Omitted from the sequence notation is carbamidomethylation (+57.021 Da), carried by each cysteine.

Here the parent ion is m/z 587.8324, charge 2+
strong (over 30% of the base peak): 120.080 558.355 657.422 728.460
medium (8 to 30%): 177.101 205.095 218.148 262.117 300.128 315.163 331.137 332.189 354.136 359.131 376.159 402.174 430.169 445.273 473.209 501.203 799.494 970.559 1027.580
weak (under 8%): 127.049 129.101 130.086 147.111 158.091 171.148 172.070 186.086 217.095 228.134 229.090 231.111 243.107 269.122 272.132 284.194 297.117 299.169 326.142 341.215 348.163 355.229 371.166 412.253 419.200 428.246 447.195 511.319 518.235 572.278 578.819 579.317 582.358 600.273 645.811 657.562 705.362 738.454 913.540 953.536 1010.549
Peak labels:
| m/z | ion |
|---|---|
| 120.080 | imm. F |
| 129.101 | y1-H2O+ |
| 130.086 | y1-NH3+ |
| 147.111 | y1+ |
| 158.091 | NA-CO internal |
| 172.070 | GN internal |
| 177.101 | a2+ |
| 186.086 | NA internal |
| 205.095 | b2+ |
| 218.148 | y2+ |
| 228.134 | LN internal |
| 229.090 | GGN internal |
| 243.107 | GNA internal |
| 262.117 | b3+ |
| 284.194 | AVL internal |
| 299.169 | LNA internal |
| 300.128 | GGNA internal |
| 315.163 | y3-NH3+ |
| 332.189 | y3+ |
| 341.215 | LLN internal |
| 348.163 | a4+ |
| 355.229 | AAVL internal |
| 359.131 | b4-NH3+ |
| 376.159 | b4+ |
| 412.253 | LLNA internal |
| 419.200 | a5+ |
| 428.246 | y4-NH3+ |
| 430.169 | b5-NH3+ |
| 445.273 | y4+ |
| 447.195 | b5+ |
| 501.203 | b6-NH3+ |
| 518.235 | b6+ |
| 558.355 | y5+ |
| 578.819 | prec-H2O++ |
| 579.317 | prec-NH3++ |
| 600.273 | b7-NH3+ |
| 657.422 | y6+ |
| 728.460 | y7+ |
| 799.494 | y8+ |
| 913.540 | y9+ |
| 953.536 | y10-NH3+ |
| 970.559 | y10+ |
| 1027.580 | y11+ |
Call: FGGNAAVLLNAK (prob. 99%)
Elemental formula: C53H87N15O15; Calculated mass: 1173.6506 Da; Precursor error: -0.3 ppm; Neutral mass: 1173.650 Da; Stretches of unproven order: none

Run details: Digestion was done with trypsin. Acquired on Orbitrap Exploris 480 with HCD.